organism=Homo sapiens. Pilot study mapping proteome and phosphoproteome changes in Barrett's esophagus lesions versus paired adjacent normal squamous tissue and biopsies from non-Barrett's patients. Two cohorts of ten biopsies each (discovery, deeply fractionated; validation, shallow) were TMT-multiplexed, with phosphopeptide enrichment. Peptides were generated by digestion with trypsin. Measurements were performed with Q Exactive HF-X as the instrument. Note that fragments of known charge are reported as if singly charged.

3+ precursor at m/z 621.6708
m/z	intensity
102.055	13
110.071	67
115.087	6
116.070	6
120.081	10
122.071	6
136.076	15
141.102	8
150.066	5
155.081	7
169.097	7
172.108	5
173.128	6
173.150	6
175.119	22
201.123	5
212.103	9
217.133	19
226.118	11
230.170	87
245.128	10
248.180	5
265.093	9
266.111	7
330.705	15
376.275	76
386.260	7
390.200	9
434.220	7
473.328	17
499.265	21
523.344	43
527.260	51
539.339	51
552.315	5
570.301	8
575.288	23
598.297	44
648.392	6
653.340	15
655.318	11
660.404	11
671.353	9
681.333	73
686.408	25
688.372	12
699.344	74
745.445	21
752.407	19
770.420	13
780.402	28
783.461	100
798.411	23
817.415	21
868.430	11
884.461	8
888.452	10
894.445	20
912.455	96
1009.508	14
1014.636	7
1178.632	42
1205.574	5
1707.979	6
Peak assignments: 376.275: y(1) +K(tmt) | 539.339: y(2) +Y | 686.408: y(3) +F | 783.461: y(4) +P | 390.200: b(1) +(tmt)-C(cam) | 527.260: b(2) +H | 598.297: b(3) +A | 699.344: b(4) +T | 798.411: b(5) +V | 912.455: b(6) +N | 1009.508: b(7) +P | 681.333: b(4)-H2O | 780.402: b(5)-H2O | 894.445: b(6)-H2O | 499.265: a(2) | 570.301: a(3) | 671.353: a(4) | 770.420: a(5) | 884.461: a(6) | 141.102: internal-PA-CO | 169.097: internal-PA | 173.128: internal-TV-CO | 201.123: internal-TV | 212.103: internal-NP | 217.133: internal-PF-CO | 245.128: internal-PF | 110.071: imm H | 120.081: imm F | 136.076: imm Y | 230.170: intact tag
Assignment: (tmt)-C(cam)HATVNPAPFYK(tmt), 99%
Elemental formula: C80[13C]8H133N19[15N]2O21S
Mass error: -0.5 ppm
Share of listed intensity explained: 70%
Cleavages seen: 11 of 11
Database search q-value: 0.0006
Protein match: Mucin-6 (MUC6, Q6W4X9)
Organism: Homo sapiens
Order taken from the database: none